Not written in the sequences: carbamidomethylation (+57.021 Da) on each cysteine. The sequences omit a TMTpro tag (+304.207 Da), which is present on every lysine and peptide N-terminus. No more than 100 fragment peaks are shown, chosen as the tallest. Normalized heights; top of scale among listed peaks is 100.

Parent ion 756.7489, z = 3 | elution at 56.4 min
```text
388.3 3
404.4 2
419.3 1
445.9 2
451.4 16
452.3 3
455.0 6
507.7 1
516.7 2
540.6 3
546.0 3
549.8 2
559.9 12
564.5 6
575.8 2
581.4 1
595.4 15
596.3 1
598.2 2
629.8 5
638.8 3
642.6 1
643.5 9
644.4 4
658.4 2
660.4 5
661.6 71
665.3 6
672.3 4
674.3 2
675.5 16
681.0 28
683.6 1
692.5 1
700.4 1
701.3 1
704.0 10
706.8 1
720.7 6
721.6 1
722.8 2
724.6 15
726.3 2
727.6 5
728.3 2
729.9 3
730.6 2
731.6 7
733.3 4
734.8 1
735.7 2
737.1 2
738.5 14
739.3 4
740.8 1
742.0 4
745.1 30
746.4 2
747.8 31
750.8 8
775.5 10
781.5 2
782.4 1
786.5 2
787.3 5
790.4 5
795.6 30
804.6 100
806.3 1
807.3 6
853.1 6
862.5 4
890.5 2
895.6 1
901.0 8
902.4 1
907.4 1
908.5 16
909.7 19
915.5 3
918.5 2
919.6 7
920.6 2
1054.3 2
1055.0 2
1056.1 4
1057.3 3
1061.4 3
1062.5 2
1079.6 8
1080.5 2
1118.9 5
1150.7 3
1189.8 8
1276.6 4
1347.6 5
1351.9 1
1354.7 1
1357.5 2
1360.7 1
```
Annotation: 451.4 y1+, 564.5 y2+, 661.6 y3+, 775.5 y4+, 388.3 y4++, 862.5 y5+, 919.6 y6+, 1079.6 y7+, 540.6 y7++, 1150.7 y8+, 575.8 y8++, 681.0 y10++, 731.6 y11++, 807.3 b4+, 908.5 b5+, 559.9 b7++, 1189.8 b8+, 595.4 b8++, 675.5 b9++, 704.0 b10++, 747.8 b11++, 804.6 b12++, 853.1 b13++, 909.7 b14++, 643.5 y3-H2O+, 738.5 b11-H2O++, 795.6 b12-H2O++, 750.8 precursor-H2O+++, 452.3 y1+ isotope, 920.6 y6+ isotope, 1080.5 y7+ isotope
Proposed peptide: TTHYTPLACGSNPLK (prob. 99%)
Chemical formula: C88[13C]14H164N22[15N]4O29S
Calculated monoisotopic mass: 2267.2229 Da
Share of listed intensity explained: 69%
Bond coverage: 10 of 14
Measured neutral mass: 2267.225 Da

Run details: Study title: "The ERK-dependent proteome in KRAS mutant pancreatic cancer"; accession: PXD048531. Organism(s): Homo sapiens. Sample conditions: material: cultured cells; health: pancreatic ductal adenocarcinoma (KRAS mutant); extract: total peptides (global proteome); multiplexed conditions: SCH772984 1 uM vs vehicle (DMSO), 1 h and 24 h; fraction: 16. Cleavage enzyme: trypsin. Mass spectrometer: Orbitrap Fusion Lumos. Fragmentation method: CID. Fragment masses are of low resolution, good to about 0.5 m/z.